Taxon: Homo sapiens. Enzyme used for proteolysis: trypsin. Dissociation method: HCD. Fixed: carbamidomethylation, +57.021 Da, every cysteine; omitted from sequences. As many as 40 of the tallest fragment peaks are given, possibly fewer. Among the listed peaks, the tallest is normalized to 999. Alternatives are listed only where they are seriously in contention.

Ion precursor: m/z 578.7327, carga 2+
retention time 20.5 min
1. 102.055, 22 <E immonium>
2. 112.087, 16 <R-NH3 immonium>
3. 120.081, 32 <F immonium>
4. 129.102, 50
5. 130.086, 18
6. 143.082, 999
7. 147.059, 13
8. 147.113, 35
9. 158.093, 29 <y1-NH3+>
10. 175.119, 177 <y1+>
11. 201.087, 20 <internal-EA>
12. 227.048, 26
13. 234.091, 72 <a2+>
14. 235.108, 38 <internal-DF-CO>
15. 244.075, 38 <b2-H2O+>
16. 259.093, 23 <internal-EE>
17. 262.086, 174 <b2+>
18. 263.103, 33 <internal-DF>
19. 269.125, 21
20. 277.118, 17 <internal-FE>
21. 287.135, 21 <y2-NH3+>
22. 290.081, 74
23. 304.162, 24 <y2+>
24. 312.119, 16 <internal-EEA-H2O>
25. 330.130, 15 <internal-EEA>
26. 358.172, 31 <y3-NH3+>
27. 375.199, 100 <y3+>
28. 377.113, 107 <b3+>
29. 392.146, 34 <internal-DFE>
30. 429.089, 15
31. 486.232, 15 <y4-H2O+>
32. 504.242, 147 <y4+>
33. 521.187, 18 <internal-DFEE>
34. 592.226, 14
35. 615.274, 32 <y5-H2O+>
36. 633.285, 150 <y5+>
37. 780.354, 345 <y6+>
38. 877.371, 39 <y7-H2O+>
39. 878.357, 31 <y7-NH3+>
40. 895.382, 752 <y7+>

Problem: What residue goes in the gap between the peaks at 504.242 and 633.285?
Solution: The interval measures 129.043 and matches glutamate (E), residue mass 129.043.

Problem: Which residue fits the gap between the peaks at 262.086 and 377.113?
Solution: The separation is 115.027, consistent with aspartate (D) at residue mass 115.027.

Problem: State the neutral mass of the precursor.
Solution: Computed: 1155.451 Da. Method: (m/z − 1.00728) × 2.

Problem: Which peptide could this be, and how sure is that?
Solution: [Carbamyl]-SMDFEEAER [0.99]

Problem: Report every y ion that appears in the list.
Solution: y1, y2, y3, y4, y5, y6 and y7.

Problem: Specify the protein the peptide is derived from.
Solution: Thioredoxin-like protein 1 (TXNL1, O43396), residues 203 to 211.